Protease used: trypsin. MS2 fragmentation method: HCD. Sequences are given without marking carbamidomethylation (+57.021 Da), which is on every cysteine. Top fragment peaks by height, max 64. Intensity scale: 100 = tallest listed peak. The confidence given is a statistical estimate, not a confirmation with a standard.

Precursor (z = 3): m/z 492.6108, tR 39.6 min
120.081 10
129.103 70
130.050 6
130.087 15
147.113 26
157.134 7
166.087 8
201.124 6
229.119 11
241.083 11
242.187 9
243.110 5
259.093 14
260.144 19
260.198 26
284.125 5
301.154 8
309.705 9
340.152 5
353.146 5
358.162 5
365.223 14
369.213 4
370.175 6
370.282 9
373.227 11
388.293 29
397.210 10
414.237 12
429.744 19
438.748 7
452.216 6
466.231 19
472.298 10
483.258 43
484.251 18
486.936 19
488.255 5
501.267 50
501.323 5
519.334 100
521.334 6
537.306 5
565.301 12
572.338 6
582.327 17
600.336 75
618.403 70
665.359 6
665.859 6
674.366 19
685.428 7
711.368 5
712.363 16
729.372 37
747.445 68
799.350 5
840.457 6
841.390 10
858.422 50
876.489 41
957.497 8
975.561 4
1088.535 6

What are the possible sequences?
KGDLSVEEVMKIK - 99%

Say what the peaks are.
129.103 is y1-H2O | 130.087 is y1-NH3 | 147.113 is y1 | 201.124 is int. LS | 229.119 is int. DL | 241.083 is int. EE-H2O | 242.187 is y2-H2O | 259.093 is int. EE | 260.144 is int. MK | 260.198 is y2 | 284.125 is b3-NH3 | 301.154 is b3 | 309.705 is y5++ | 340.152 is int. VEE-H2O | 358.162 is int. VEE | 365.223 is y6-H2O++ | 370.282 is y3-H2O | 373.227 is int. MKI | 388.293 is y3 | 397.210 is b4-NH3 | 414.237 is b4 | 429.744 is y7-H2O++ | 438.748 is y7++ | 472.298 is int. VMKI | 483.258 is b5-H2O | 486.936 is p-NH3+++ | 488.255 is int. EVMK | 501.267 is b5 | 501.323 is y4-H2O | 519.334 is y4 | 572.338 is a6 | 582.327 is b6-H2O | 600.336 is b6 | 618.403 is y5 | 665.359 is b12++ | 665.859 is b12++ M+1 | 674.366 is y12++ | 711.368 is b7-H2O | 747.445 is y6 | 841.390 is b8-NH3 | 858.422 is b8 | 876.489 is y7 | 957.497 is b9 | 975.561 is y8 | 1088.535 is b10